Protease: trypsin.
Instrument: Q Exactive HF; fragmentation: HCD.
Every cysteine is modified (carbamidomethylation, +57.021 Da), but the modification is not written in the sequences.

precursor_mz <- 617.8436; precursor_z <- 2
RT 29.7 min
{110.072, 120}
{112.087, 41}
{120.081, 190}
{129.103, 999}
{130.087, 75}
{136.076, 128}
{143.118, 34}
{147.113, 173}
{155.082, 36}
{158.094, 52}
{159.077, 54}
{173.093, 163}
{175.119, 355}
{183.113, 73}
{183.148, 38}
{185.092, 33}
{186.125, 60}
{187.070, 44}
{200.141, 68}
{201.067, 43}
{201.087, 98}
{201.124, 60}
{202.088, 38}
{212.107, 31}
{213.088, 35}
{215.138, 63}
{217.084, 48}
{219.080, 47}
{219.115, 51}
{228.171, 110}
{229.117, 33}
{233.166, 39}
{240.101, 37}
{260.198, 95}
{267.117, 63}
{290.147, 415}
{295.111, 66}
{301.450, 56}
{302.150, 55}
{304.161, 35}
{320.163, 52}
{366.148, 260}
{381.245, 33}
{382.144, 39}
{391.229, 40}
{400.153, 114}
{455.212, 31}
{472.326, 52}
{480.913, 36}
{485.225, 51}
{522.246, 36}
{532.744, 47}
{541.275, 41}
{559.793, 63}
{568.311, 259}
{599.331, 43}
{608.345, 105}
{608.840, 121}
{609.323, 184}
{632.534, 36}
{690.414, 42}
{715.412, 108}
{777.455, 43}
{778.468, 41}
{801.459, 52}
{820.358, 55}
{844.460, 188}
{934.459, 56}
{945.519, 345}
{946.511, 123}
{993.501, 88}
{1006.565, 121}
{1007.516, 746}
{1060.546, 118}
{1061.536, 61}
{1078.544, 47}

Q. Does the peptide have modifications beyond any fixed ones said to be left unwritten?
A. No, none to report.

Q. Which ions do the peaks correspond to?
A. R-NH3 immonium = 112.087; Y immonium = 136.076; y1-NH3 = 158.094; y1 = 175.119; b2 = 228.171; y4 = 472.326; y9-NH3 2+ = 559.793; y9 2+ = 568.311; prec-H2O 2+ = 608.840; y6 = 715.412; y7 = 844.460; y8 = 1007.516

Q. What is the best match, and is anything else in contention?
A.
#1 VKYENELALR, probability 99%

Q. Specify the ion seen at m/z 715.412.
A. For m/z 715.412, the assignment is y6: the last 6 residues (NELALR), charge 1+.

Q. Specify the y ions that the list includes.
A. y1, y4, y6, y7, y8 and y9.